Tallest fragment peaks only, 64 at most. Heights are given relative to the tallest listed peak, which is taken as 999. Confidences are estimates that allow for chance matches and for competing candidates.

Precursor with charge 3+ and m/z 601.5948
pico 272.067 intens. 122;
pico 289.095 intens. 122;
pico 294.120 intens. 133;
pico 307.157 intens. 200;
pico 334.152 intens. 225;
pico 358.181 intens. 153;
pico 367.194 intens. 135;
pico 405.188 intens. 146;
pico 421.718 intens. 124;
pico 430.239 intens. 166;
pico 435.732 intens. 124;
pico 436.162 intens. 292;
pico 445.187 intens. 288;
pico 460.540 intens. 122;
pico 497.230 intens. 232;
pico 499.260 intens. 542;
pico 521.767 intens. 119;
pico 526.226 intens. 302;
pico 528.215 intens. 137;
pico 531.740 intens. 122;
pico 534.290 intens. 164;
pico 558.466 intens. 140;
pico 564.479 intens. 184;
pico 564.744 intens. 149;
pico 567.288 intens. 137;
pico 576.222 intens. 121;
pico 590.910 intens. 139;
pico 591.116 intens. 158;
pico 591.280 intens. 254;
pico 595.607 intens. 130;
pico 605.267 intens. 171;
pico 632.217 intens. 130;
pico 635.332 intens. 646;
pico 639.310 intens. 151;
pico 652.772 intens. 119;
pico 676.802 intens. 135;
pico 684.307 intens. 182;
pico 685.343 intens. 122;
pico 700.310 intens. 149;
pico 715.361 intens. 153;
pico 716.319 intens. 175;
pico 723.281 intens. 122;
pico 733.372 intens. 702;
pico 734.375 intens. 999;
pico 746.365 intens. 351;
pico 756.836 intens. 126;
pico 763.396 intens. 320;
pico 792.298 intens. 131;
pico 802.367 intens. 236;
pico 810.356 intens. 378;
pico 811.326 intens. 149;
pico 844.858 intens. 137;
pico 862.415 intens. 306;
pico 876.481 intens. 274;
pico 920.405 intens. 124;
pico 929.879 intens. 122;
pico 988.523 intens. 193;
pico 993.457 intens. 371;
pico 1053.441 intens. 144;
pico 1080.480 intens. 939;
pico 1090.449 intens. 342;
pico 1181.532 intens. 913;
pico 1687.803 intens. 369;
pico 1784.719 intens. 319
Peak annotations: {"y4": 499.260, "y6 +PH": 733.372, "y6²⁺": 367.194, "y7 +E": 862.415, "y8 +M": 993.457, "y8²⁺": 497.230, "y9 +S": 1080.480, "y10 +T": 1181.532, "y11²⁺ +W": 684.307, "b2 +C(cam)Q": 289.095, "b3 +F": 436.162, "b5 +WT": 723.281, "y6-H2O": 715.361, "y6-H2O²⁺": 358.181, "y9-H2O²⁺": 531.740, "b2-NH3": 272.067, "b6-H2O": 792.298}
Peptide: C(cam)QFWTSMEPHQHSK
Certainty: 99%
Also possible: none close
Modifications: carbamidomethylation on C1 | Elemental formula: C78H111N23O23S2 | Precursor error: -2.2 ppm | Bonds covered: 8 of 13 | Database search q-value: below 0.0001 | Neutral mass: 1801.763 Da | Residues whose order the peaks leave open: C1-Q2, P9-H10, Q11-K14

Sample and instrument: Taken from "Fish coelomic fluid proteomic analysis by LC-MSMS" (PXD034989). Cleaved with trypsin. Spectrometer: timsTOF Pro.